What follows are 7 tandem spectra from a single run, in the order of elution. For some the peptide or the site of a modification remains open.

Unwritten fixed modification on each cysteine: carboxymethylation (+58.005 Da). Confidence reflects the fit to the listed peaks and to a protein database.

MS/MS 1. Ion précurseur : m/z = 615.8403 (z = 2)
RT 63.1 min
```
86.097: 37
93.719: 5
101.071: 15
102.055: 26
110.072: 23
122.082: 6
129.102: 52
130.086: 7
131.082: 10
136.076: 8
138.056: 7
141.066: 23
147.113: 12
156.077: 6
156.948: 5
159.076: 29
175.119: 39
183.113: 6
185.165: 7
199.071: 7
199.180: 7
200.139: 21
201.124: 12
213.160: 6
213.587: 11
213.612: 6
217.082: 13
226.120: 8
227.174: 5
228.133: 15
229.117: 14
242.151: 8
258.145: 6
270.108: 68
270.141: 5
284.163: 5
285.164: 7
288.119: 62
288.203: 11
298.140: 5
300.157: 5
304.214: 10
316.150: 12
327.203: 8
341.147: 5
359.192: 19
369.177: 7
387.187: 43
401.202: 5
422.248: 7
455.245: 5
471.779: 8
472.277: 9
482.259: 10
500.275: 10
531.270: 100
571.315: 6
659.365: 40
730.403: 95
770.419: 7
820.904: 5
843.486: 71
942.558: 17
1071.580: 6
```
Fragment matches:
mz,ion
86.097,Imm-L/I
101.071,Imm-Q
102.055,Imm-E
131.082,a2
141.066,b2-H2O
159.076,b2
175.119,y1
185.165,internal VL-CO
199.071,internal SE-H2O
200.139,internal AK
201.124,internal EV-CO
213.160,internal VL
217.082,internal SE
226.120,internal PQ
229.117,internal EV
270.108,b3-H2O
288.119,b3
298.140,internal SEV-H2O
316.150,internal SEV
359.192,a4
369.177,b4-H2O
387.187,b4
422.248,y7++
471.779,y8++
472.277,a5
482.259,b5-H2O
500.275,b5
531.270,y4
659.365,y5
730.403,y6
843.486,y7
942.558,y8
Best match: ASEVLAKPQMR with an M+1 precursor
Chance of being right: 0.99
Share of listed intensity explained: 75%

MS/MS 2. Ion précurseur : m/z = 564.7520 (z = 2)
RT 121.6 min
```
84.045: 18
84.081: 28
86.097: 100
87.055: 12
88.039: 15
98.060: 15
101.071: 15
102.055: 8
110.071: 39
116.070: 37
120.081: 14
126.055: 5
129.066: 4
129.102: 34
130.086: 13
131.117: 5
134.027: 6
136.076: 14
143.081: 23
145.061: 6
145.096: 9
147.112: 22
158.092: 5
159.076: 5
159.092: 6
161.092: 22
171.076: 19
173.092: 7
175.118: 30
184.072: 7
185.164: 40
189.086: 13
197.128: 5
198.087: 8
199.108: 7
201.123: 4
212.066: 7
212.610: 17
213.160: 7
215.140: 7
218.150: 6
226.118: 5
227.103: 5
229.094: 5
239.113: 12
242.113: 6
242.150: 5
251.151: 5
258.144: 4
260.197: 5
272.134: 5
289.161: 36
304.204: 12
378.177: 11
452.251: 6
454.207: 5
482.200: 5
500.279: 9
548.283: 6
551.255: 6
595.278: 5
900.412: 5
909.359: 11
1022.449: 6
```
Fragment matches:
mz,ion
84.045,Imm-E-H2O
84.081,Imm-K-NH3
87.055,a1
88.039,Imm-D
102.055,Imm-E
120.081,Imm-F
129.102,y1-H2O
130.086,y1-NH3
136.076,Imm-Y
147.112,y1
201.123,y2-NH3
212.066,b2-NH3
218.150,y2
229.094,b2
452.251,y4
900.412,y8
Best match: NNGDFEAYAK
Chance of being right: 0.70
Also possible: anything else, probability 0.30

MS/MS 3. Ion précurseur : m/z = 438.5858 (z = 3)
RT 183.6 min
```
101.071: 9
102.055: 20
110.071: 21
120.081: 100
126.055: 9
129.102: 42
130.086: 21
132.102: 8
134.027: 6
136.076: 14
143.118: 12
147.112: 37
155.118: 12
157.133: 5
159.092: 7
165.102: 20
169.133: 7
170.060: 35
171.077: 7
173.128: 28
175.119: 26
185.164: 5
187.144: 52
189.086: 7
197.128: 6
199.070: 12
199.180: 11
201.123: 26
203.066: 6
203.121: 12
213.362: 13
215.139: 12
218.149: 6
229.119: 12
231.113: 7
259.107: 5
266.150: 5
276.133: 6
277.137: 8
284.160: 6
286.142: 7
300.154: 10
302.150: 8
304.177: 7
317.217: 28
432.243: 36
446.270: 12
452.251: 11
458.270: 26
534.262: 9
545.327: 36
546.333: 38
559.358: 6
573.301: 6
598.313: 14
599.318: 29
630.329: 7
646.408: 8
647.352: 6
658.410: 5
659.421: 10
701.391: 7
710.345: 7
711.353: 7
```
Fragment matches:
mz,ion
175.119,y1
187.144,a2
197.128,b2-H2O
215.139,b2
458.270,y4
573.301,y5
701.391,y6
Best match: TLADIVKDPVSR
Chance of being right: 0.85
Also possible: anything else, probability 0.15
Share of listed intensity explained: 14%

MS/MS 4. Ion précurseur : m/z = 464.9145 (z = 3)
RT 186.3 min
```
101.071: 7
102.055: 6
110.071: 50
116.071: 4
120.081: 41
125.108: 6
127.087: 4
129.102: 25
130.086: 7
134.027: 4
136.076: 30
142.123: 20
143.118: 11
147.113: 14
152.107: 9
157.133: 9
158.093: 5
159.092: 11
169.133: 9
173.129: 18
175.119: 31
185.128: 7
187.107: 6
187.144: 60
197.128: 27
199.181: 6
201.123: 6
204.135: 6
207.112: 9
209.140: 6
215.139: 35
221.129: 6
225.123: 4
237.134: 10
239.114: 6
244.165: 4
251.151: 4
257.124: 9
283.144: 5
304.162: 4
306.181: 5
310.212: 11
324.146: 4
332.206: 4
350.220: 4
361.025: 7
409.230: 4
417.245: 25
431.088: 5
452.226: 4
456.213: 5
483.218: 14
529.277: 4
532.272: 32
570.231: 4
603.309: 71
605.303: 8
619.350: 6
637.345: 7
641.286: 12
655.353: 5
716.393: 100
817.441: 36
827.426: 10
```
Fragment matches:
mz,ion
102.055,y1-H2O
110.071,Imm-H
120.081,Imm-F
209.140,a2
237.134,b2
239.114,y2-H2O
257.124,y2
332.206,b3-H2O
350.220,b3
483.218,y4
637.345,b12++
655.353,b6
Best match: HVLFGTVGVPEHT
Chance of being right: 0.40
Also possible: anything else, probability 0.60

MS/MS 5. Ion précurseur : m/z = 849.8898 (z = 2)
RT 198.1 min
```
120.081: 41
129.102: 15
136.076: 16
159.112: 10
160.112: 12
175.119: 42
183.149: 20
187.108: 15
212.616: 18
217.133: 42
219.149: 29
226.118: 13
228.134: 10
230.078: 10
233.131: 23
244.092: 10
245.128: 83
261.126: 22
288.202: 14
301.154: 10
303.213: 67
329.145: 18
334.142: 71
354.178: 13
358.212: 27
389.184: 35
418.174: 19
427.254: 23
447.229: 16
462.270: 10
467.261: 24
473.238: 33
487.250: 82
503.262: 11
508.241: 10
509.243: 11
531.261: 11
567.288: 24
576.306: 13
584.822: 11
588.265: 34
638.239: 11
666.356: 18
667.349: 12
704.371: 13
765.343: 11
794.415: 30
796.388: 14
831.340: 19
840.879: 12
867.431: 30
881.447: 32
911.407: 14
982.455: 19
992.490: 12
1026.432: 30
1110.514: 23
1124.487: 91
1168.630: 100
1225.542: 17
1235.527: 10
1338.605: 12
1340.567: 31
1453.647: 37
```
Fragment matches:
mz,ion
120.081,Imm-F
129.102,y1-H2O
136.076,Imm-Y
159.112,a2
187.108,b2
334.142,b3
389.184,internal M[Oxidation]LQ
447.229,b4
487.250,y4
765.343,y6
840.879,precursor-H2O++
1124.487,y9
1235.527,y10-NH3
Best match: SVM[Oxidation]LQPFDYDPNEK
Chance of being right: 0.80
Also possible: anything else, probability 0.20

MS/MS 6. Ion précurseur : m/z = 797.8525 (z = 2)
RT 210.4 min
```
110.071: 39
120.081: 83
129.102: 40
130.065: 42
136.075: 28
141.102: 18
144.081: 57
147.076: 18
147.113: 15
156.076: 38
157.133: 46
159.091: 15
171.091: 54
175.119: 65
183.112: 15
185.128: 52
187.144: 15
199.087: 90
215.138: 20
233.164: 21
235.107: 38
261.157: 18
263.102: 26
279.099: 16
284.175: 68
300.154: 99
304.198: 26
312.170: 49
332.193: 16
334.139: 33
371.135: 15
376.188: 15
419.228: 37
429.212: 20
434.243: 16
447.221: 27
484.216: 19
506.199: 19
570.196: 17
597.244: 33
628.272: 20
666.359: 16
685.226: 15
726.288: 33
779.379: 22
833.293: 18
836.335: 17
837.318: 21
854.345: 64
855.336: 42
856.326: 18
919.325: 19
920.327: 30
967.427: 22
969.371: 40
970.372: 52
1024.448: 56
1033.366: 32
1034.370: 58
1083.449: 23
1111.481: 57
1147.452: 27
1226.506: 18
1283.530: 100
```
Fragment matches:
mz,ion
120.081,Imm-F
157.133,a2
175.119,y1
185.128,b2
300.154,b3
334.139,internal ADF
376.188,internal DFL
419.228,a4
429.212,b4-H2O
447.221,b4
506.199,y4-CH4SO
570.196,y4
685.226,y5
919.325,y7
920.327,y7 isotope
969.371,y8-CH4SO
970.372,y8-CH4SO isotope
1033.366,y8
1034.370,y8 isotope
Best match: IADFLNSFDM[Oxidation]SCR with an M+2 precursor
Chance of being right: 0.90
Share of listed intensity explained: 35%

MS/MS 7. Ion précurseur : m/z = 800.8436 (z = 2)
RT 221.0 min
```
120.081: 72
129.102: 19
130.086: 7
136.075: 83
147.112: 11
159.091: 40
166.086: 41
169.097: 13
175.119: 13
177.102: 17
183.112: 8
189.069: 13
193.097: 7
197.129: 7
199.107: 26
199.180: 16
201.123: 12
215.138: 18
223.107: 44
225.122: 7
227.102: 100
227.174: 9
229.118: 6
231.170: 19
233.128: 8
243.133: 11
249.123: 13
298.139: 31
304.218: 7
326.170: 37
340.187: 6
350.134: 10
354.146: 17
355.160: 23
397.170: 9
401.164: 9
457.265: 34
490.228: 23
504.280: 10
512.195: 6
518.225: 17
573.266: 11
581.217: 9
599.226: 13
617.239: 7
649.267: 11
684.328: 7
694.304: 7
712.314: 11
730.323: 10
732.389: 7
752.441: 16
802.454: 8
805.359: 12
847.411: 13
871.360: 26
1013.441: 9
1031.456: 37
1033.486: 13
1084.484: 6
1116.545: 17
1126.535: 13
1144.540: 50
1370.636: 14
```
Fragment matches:
mz,ion
120.081,Imm-F
136.075,Imm-Y
166.086,y1
215.138,a2
223.107,y2
225.122,b2-H2O
243.133,b2
298.139,internal PAE
350.134,internal EGY
354.146,y3
355.160,internal PAEG
397.170,b4-H2O
401.164,internal LGDD
512.195,b5-H2O
518.225,internal PAEGY
599.226,b6-H2O
617.239,b6
649.267,internal PAEGYM
712.314,b7-H2O
730.323,b7
871.360,y8
1084.484,b11
Best match: ELGDDSLPAEGYMGF
Chance of being right: 0.99
Share of listed intensity explained: 40%

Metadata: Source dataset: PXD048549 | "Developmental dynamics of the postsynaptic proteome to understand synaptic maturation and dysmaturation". Species listed for the study: Callithrix jacchus and Mus musculus. Recorded for this sample: health: normal; time: adult; extract: postsynaptic density fraction. The peptides result from digestion with trypsin. The spectra come from Q Exactive HF-X, and fragmentation was by HCD.